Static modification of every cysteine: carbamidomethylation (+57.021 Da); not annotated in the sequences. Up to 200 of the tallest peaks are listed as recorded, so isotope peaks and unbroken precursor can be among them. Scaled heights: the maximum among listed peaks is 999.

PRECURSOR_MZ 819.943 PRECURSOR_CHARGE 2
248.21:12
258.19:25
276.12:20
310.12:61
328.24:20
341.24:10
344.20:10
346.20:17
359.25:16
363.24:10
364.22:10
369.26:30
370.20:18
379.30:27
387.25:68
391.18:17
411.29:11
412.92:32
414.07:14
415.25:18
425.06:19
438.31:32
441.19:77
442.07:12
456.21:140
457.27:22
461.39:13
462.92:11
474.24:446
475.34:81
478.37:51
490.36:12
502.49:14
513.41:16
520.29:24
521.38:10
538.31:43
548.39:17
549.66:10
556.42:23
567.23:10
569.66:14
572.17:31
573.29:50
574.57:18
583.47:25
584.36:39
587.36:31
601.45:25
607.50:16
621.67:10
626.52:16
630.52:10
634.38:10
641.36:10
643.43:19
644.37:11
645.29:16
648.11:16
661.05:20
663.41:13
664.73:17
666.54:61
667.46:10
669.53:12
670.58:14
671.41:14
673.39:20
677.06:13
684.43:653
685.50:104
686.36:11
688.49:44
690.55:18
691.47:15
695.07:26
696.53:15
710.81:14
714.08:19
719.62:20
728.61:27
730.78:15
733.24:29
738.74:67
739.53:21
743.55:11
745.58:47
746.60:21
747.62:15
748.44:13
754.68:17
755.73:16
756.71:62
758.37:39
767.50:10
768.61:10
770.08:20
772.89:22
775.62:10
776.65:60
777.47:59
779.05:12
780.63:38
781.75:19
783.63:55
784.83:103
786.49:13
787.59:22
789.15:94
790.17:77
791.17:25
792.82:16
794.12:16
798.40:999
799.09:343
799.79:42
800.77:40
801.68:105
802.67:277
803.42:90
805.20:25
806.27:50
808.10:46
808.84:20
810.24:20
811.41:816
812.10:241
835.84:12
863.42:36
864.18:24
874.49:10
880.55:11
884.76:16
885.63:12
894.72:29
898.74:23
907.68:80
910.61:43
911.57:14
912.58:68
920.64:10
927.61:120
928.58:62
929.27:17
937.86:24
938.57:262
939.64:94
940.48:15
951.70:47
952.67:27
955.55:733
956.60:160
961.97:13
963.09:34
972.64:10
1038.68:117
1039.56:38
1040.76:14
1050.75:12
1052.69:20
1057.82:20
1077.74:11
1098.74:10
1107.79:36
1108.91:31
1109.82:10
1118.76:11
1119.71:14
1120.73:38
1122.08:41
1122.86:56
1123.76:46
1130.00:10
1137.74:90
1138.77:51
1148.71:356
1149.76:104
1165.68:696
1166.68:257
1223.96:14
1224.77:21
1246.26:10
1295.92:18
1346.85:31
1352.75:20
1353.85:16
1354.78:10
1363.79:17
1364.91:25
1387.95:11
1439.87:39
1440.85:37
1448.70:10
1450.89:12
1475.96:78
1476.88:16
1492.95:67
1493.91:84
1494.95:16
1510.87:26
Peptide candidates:
* [Carbamyl]-RSGASVSGPIPLPTEK - moderate, 80%
Neutral mass: 1637.871 Da
Explained peaks: 258.19: y2-H2O | 387.25: a4 | 456.21: y4-H2O | 474.24: y4 | 475.34: y4 isotope | 573.29: a6 | 584.36: b6-NH3 | 587.36: y5 | 601.45: b6 | 684.43: y6 | 685.50: y6 isotope | 688.49: b7 | 811.41: prec-H2O²⁺ | 927.61: a10 | 938.57: b10-NH3 | 939.64: b10-NH3 isotope | 955.55: b10 | 956.60: b10 isotope | 1038.68: y10 | 1039.56: y10 isotope | 1120.73: y11-NH3 | 1137.74: y11 | 1138.77: y11 isotope | 1148.71: b12-NH3 | 1149.76: b12-NH3 isotope | 1165.68: b12 | 1166.68: b12 isotope | 1224.77: y12 | 1346.85: b14-NH3 | 1439.87: y15 | 1440.85: y15 isotope | 1492.95: b15

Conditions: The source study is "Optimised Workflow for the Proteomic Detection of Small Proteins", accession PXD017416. The specimen is from Bacillus subtilis subsp. subtilis str. 168. Sample conditions: strain: 168 trp+; material: cells; extract: Lys-C digest; method: LTQ Orbitrap Elite, CID. Tandem mass spectra were obtained by CID. MS2 resolution: low (0.5 m/z tolerance).